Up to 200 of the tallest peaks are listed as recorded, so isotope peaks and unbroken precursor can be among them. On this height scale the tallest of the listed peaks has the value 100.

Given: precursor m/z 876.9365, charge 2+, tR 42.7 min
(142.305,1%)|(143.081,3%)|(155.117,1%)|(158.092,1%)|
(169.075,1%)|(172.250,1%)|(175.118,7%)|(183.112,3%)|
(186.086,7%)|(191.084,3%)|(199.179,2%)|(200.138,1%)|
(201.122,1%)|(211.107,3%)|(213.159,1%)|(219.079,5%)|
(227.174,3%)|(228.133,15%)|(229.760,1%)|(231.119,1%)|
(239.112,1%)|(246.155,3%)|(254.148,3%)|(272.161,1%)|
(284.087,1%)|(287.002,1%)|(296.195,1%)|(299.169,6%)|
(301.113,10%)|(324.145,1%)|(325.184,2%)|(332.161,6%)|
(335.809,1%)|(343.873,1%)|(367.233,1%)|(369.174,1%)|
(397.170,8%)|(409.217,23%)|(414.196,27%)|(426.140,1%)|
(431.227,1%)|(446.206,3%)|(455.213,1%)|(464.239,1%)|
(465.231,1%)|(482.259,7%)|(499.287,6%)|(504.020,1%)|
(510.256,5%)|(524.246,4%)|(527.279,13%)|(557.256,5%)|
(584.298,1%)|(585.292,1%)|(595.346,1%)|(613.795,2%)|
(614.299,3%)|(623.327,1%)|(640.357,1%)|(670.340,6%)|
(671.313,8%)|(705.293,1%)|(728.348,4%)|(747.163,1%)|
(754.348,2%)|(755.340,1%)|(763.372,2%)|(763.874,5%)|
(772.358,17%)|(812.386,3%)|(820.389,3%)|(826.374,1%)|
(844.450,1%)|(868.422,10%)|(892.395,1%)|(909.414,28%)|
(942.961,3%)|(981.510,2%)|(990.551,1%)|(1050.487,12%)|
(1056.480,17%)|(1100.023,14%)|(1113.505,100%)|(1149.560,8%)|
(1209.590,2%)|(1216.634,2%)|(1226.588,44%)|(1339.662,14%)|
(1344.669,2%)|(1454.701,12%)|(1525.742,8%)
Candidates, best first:
1. LNADLIGFHTFDYAR (confidence 99%)
Precursor error: -2.7 ppm
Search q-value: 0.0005
Organism: Arabidopsis thaliana
Observed mass: 1751.858 Da
Peptide ends: one end was not made by the enzyme
Residues whose order the peaks leave open: none
Fragment matches:
y1-NH3 158.092
y1 175.118
internal NA 186.086
internal LI-CO 199.179
a2 200.138
b2-NH3 211.107
internal LI 227.174
b2 228.133
internal HT 239.112
y2 246.155
b3 299.169
internal NAD 301.113
b4-NH3 397.170
y3 409.217
b4 414.196
y7-H2O(2+) 446.206
y7(2+) 455.213
b9-H2O(2+) 482.259
a5 499.287
b5-NH3 510.256
y4 524.246
b5 527.279
y9(2+) 557.256
y10(2+) 613.795
b6 640.357
y11(2+) 670.340
y5 671.313
y6-H2O 754.348
y6-NH3 755.340
y13(2+) 763.372
y6 772.358
y14(2+) 820.389
b8 844.450
parent-NH3(2+) 868.422
y7-NH3 892.395
y7 909.414
b9 981.510
y8 1056.480
y9 1113.505
y10 1226.588
y11 1339.662
b12 1344.669
y12 1454.701
y13 1525.742

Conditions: Sampled organism(s): Arabidopsis thaliana. The proteins had been digested by trypsin.